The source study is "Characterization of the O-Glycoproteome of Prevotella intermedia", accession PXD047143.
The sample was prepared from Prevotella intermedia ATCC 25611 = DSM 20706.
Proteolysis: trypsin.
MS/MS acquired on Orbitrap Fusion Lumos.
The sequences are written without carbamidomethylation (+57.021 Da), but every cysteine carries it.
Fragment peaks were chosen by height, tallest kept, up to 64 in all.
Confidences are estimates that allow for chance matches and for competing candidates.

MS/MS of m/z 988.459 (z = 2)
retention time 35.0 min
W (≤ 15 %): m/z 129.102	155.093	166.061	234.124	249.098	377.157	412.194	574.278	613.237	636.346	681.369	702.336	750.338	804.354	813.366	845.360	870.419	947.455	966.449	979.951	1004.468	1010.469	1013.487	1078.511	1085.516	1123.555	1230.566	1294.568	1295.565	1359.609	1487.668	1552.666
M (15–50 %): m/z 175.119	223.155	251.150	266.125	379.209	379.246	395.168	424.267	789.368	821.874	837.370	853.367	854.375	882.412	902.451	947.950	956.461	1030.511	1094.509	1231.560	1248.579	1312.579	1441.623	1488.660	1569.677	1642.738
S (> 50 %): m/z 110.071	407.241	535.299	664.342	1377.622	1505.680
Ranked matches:
- GVIHQEW(diox)QLSQNAM(ox)MR: very low, 20%
- GVIHQEW(diox)QLSQNAMM(ox)R: very low, 15%
Precursor neutral mass: 1974.903 Da
Interpreted peaks under the best match: y1 (175.12) | y7 (853.37) | y8 (966.45) | y9 (1094.51) | y10 (1312.58) | y11 (1441.62) | y12 (1569.68) | b4 (407.24) | b5 (535.30) | b6 (664.34) | b7 (882.41) | b8 (1010.47) | b9 (1123.56) | y5-CH4SO (574.28) | y6-CH4SO (702.34) | y7-CH4SO (789.37) | y8-CH4SO (902.45) | y9-CH4SO (1030.51) | y10-CH4SO (1248.58) | y10-H2O (1294.57) | y11-CH4SO (1377.62) | y12-CH4SO (1505.68) | y12-NH3 (1552.67) | y13-CH4SO (1642.74) | y13-NH3^2+ (845.36) | a2 (129.10) | a4 (379.25) | a6 (636.35) | precursor-CH4SO^2+ (956.46) | precursor-NH3^2+ (979.95) | int(HQE-H2O) (377.16) | int(IHQ) (379.21) | int(HQE) (395.17) | int(HQEW(diox)) (613.24) | imm(H) (110.07) | y10-H2O isotope (1295.57)